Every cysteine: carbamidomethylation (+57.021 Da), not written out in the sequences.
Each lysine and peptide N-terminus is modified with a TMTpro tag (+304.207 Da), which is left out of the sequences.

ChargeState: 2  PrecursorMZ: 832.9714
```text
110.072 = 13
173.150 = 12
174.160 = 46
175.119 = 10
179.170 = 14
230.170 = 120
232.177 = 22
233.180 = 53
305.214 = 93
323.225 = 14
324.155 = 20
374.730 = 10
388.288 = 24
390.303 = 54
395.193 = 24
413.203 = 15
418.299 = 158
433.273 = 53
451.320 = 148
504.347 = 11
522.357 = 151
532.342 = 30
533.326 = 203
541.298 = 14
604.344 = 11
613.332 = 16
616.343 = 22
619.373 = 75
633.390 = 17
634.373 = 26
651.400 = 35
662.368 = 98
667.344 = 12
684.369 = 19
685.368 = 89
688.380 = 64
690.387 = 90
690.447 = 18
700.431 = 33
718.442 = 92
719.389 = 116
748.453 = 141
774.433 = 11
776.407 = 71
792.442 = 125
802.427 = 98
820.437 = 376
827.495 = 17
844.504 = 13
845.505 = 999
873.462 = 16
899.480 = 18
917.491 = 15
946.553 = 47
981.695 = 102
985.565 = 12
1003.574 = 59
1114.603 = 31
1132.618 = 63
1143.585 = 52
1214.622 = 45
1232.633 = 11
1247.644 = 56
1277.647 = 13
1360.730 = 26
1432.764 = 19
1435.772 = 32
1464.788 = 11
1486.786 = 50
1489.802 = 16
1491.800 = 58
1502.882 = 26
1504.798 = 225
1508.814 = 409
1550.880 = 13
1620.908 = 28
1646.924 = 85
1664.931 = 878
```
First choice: LDEGTPPEAK
Estimated probability: 99%
Elemental formula: C61[13C]14H123N13[15N]4O24; Theoretical neutral mass: 1663.9278 Da; Precursor mass error: +0.3 ppm; Share of listed intensity explained: 65%; Cleavages seen: 9 of 9; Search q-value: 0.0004; Source protein: Talin-2 isoform X1 (TLN2, A0A9F2NHH7); Location: 1839-1848; Measured neutral mass: 1663.928 Da; Stretches of unproven order: none
Annotated peaks: 451.320 y1, 522.357 y2, 651.400 y3, 748.453 y4, 845.505 y5, 946.553 y6, 1003.574 y7, 1132.618 y8, 1247.644 y9, 418.299 b1, 533.326 b2, 662.368 b3, 719.389 b4, 820.437 b5, 917.491 b6, 1143.585 b8, 1214.622 b9, 504.347 y2-H2O, 633.390 y3-H2O, 827.495 y5-H2O, 985.565 y7-H2O, 1114.603 y8-H2O, 802.427 b5-H2O, 899.480 b6-H2O, 390.303 a1, 634.373 a3, 792.442 a5, 1664.931 p, 324.155 int PPE, 395.193 int PPEA, 305.214 cleaved tag

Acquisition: Sample: Python bivittatus. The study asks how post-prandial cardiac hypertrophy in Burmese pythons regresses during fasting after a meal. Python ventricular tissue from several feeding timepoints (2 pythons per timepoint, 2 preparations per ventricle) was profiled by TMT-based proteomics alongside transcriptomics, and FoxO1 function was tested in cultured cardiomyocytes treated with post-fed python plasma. Digestion of the proteins employed trypsin. Instrument of acquisition: Q Exactive HF-X. Fragment peaks have been charge-reduced to 1+ wherever their charge could be determined.